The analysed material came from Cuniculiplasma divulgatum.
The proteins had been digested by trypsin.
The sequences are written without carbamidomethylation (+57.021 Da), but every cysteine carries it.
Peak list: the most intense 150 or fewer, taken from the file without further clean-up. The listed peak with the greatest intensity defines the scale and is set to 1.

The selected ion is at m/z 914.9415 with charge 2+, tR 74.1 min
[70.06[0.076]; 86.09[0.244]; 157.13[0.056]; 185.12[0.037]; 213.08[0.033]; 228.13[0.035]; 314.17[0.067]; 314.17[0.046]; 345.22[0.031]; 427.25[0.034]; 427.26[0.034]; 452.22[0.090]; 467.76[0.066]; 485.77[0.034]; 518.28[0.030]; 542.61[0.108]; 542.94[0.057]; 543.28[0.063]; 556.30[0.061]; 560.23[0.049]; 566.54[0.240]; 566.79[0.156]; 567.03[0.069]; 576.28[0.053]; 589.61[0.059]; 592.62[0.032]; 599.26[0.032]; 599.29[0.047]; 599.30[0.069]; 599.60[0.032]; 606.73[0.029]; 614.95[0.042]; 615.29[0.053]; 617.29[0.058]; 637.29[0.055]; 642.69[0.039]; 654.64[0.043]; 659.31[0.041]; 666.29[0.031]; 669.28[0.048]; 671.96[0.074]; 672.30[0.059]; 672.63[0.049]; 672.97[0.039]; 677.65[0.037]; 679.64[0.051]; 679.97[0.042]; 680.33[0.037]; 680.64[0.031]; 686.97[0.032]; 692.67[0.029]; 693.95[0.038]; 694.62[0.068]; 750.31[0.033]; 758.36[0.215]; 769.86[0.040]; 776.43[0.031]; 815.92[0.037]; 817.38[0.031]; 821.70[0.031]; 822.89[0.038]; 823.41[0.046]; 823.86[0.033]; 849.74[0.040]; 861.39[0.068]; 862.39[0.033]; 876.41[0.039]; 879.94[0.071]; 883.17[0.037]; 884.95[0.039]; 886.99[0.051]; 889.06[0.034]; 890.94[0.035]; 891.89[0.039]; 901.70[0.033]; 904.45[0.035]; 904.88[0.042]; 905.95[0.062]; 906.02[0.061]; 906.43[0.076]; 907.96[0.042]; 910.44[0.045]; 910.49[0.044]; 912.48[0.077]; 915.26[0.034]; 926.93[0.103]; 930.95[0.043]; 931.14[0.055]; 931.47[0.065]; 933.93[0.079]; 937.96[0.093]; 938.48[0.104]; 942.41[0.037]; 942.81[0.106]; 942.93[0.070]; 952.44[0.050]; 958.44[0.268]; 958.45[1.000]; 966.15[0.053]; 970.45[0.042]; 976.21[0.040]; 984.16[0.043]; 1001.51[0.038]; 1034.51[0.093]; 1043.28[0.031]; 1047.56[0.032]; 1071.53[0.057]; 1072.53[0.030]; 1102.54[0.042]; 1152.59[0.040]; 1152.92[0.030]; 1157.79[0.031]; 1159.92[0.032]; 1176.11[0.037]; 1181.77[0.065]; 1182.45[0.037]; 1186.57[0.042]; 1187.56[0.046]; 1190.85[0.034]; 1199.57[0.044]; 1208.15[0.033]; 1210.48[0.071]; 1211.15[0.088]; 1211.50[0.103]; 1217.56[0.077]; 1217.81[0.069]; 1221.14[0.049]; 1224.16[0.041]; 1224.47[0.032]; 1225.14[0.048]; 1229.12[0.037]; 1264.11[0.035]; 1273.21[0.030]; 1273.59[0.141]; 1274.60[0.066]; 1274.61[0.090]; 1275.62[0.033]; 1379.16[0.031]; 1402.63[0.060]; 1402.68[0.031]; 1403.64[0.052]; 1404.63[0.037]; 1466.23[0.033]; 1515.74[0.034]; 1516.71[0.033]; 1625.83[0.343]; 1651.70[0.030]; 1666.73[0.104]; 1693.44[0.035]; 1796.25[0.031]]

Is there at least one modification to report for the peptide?
No reportable modification.

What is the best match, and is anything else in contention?
1) AIELESDIPDFFYNR | almost certain, 99%

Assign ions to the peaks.
y3 at 452.22; y4 at 599.29; y6 at 861.39; y7 at 958.44; y8 at 1071.53; y9 at 1186.57; y10 at 1273.59; y10++ at 637.29; y11 at 1402.63; y12 at 1515.74; y13++ at 822.89; b3 at 314.17; b4 at 427.26; b5 at 556.30; b7 at 758.36; prec-H2O++ at 905.95; prec-NH3++ at 906.43; y8 13C at 1072.53; y9 13C at 1187.56; y10 13C at 1274.60; y10 13C at 1274.61; y10 13C2 at 1275.62; y11 13C at 1403.64

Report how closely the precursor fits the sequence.
The calculated m/z comes out at 914.9412, for an error of +0.3 ppm.

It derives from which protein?
TPR repeats containing protein (CPM_0283, A0A1N5SQM0), residues 112 to 126.